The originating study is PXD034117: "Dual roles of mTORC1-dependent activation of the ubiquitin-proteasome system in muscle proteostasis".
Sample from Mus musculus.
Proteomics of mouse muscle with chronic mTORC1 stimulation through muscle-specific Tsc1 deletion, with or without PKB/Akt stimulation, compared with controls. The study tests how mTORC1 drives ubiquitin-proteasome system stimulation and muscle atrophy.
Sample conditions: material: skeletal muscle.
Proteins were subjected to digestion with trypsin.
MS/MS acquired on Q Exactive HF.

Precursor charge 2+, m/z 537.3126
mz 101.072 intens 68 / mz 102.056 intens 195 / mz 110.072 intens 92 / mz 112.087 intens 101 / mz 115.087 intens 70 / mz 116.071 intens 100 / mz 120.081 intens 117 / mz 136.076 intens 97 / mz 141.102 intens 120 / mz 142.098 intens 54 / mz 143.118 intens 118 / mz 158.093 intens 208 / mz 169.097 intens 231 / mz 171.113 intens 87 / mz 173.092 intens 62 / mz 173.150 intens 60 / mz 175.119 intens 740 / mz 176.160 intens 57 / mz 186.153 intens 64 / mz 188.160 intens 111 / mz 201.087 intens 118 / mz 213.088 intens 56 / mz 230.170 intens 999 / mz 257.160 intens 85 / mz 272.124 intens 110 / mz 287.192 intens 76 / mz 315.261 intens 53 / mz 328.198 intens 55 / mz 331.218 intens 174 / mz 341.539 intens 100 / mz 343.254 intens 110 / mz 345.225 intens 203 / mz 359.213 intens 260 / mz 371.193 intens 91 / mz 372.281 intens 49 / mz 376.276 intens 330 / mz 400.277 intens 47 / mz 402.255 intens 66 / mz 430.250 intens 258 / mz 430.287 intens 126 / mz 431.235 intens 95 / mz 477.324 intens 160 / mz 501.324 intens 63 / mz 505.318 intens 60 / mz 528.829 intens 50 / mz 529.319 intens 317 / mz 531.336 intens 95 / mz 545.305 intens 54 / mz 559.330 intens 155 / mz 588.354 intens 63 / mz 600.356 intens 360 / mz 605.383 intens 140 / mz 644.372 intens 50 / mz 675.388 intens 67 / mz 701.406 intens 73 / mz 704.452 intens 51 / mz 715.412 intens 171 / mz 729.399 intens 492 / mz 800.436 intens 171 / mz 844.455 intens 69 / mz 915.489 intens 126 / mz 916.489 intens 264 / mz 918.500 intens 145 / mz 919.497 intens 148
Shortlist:
* [TMT6plex]-EAVAEAVR | firm
Modified residues: a TMT 6/10/11-plex tag on the N-terminus
Bonds covered: 7 of 7
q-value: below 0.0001
Species: Mus musculus
Observed mass: 1072.611 Da
Order not fixed by the main ion series: none
What each peak is:
102.056 immonium E
112.087 immonium R-NH3
158.093 y1-NH3+
175.119 y1+
230.170 tag ion
257.160 y2-NH3+
272.124 int AEA
328.198 y3-NH3+
331.218 a1+
345.225 y3+
359.213 b1+
371.193 int AVAE
402.255 a2+
430.250 b2+
501.324 a3+
529.319 b3+
545.305 y5+
600.356 b4+
644.372 y6+
701.406 a5+
715.412 y7+
729.399 b5+
800.436 b6+